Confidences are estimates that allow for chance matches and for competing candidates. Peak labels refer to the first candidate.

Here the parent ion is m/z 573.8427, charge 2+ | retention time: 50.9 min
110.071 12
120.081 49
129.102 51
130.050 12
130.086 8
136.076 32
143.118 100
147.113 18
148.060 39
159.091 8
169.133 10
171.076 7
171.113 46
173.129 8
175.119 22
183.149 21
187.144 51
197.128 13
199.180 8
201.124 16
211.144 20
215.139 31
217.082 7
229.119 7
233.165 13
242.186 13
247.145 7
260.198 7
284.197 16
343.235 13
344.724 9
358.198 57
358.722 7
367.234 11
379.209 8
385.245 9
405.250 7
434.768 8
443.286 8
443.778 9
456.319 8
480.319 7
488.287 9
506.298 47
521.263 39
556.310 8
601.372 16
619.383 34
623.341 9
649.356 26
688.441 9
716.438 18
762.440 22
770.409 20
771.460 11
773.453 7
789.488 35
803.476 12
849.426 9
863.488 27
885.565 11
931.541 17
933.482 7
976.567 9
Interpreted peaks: 130.050 = y1-H2O | 136.076 = Imm-Y | 143.118 = a2 | 148.060 = y1 | 171.113 = b2 | 183.149 = internal-PI-CO | 187.144 = internal-LT-CO | 197.128 = internal-LT-H2O | 211.144 = internal-PI | 215.139 = internal-LT | 242.186 = internal-LK | 284.197 = b3 | 343.235 = internal-TLK | 358.198 = y3 | 367.234 = b4-H2O | 385.245 = b4 | 405.250 = internal-LKY | 434.768 = b8-H2O++ | 443.778 = b8++ | 456.319 = internal-LTLK | 480.319 = b5-H2O | 506.298 = internal-TLKY | 521.263 = y4 | 649.356 = y5 | 762.440 = y6 | 789.488 = b7 | 863.488 = y7 | 976.567 = y8
Best candidate: GILTLKYPIE
Est. probability: 0.99
Mods: none | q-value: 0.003 | Precursor neutral mass: 1145.671 Da | Peptide ends: one end was not made by the enzyme | Stretches of unproven order: G1-I2

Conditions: Proteins were digested with trypsin. MS instrument: Orbitrap Fusion Lumos.